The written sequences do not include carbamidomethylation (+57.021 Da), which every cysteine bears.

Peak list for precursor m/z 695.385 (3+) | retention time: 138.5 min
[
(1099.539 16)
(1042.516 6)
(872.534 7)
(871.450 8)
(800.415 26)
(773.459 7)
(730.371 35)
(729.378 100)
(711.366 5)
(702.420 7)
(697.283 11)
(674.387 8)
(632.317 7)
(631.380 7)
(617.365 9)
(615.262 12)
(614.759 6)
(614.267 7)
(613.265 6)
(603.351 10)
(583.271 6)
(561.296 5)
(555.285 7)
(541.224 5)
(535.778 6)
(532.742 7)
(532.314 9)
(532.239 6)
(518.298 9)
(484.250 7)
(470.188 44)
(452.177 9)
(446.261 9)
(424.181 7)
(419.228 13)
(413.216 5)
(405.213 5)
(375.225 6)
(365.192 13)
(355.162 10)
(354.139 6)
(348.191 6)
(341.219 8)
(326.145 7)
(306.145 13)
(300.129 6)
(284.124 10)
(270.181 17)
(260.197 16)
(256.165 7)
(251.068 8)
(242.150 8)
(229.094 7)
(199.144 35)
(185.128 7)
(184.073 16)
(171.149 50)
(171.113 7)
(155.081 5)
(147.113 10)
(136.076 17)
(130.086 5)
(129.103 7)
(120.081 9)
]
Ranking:
* VVAAYLLAALGGNAAPGEADIK | 99%
PTMs: none; Molecular formula: C94H154N24O29; Explained intensity: 68%; Bond coverage: 13 of 21; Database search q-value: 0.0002; Protein: 60S acidic ribosomal protein P2 (D9Q98_003054, A0A9D4TUK1); Location: 3-24; Protein's organism: Chlorella vulgaris; Precursor neutral mass: 2083.133 Da
Interpreted peaks: 729.378 y7; 171.149 a2; 470.188 internal PGEAD; 199.144 b2; 800.415 y8; 270.181 b3; 136.076 imm Y; 260.197 y2; 1099.539 y12; 365.192 y7 2+; 306.145 internal AAY; 419.228 internal AAYL; 147.113 y1; 355.162 internal APGE; 284.124 internal PGE; 446.261 y4; 617.365 b6; 341.219 b4; 871.450 y9; 242.150 internal VAA; 129.103 y1-H2O; 484.250 y10-H2O 2+; 256.165 internal LAA; 229.094 internal GGN; 171.113 internal VA; 185.128 internal LA; 583.271 internal PGEADI; 1042.516 y11; 300.129 internal GGNA; 348.191 internal AYL; 375.225 y3; 711.366 y7-H2O; 405.213 internal VAAY; 155.081 internal PG; 130.086 y1-NH3

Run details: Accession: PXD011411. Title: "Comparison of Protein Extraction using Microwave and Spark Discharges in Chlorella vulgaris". Material from Chlorella vulgaris was analysed. Digestion: trypsin. Measured on Q Exactive (HCD).